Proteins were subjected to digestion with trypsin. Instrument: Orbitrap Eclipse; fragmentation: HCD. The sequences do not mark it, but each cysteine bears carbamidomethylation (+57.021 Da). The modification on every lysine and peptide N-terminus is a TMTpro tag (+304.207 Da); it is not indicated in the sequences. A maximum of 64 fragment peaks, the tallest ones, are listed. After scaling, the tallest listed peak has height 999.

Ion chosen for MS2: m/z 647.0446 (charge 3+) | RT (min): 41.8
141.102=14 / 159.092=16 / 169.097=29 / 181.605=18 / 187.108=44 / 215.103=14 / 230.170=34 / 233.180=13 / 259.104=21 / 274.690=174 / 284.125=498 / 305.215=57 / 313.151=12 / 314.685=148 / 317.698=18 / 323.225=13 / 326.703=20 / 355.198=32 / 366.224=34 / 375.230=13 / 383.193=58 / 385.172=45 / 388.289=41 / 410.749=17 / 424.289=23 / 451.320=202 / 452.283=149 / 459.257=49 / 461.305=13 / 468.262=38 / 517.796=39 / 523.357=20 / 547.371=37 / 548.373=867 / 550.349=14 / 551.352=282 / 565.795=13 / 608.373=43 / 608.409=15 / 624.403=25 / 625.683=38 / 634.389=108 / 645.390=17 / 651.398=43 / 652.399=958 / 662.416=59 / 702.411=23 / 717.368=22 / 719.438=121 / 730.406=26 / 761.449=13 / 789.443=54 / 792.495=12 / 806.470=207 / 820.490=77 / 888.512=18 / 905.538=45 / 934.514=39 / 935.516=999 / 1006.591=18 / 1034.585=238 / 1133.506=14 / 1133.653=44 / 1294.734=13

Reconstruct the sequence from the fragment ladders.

The neutral mass is 1938.112 Da for the 3+ precursor at m/z 647.0446.

The y series goes from the C-terminus, and its starting value is water plus a proton (19.018):
y1 451.320: +432.302 = K(+304.21)
y2 548.373: +97.053 = P
y3 662.416: +114.043 = N
y4 719.438: +57.022 = G
y5 806.470: +87.032 = S
y6 905.538: +99.068 = V
Remaining mass between the last y ion and MH+: 1033.58 = unidentified residues

With a proton (1.007) as the starting point, the b ladder from the N-terminus reads:
b1 452.283: +451.276 = F with the terminal +304.21
b2 551.352: +99.069 = V
b3 652.399: +101.047 = T
b5 820.490: +168.091 = a gap that could be A + P
b6 935.516: +115.026 = D
b7 1034.585: +99.069 = V
b8 1133.653: +99.068 = V

Sequence with mass gaps: FVT{168.091}DVVSGNPK.

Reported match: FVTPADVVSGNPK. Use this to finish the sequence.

168.091: PA, 168.090 by calculation
Whole peptide: calculated 1938.107 Da, measured 1938.112.

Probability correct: 0.99
Fragment annotation:
- y1, 451.32
- y2, 548.37
- y2^2, 274.69
- y3, 662.42
- y4, 719.44
- y5, 806.47
- y6, 905.54
- b1, 452.28
- b2, 551.35
- b3, 652.40
- b5, 820.49
- b6, 935.52
- b7, 1034.59
- b8, 1133.65
- y3-NH3, 645.39
- y4-NH3, 702.41
- y5-NH3, 789.44
- y6-NH3, 888.51
- b3-H2O, 634.39
- a1, 424.29
- a2, 523.36
- a3, 624.40
- a5, 792.50
- a7, 1006.59
- internal PA-CO, 141.10
- internal PA, 169.10
- internal VS, 187.11
- internal DV, 215.10
- internal SGN, 259.10
- internal PAD, 284.13
- internal PADV, 383.19
- internal TPAD, 385.17
- cleaved tag, 305.22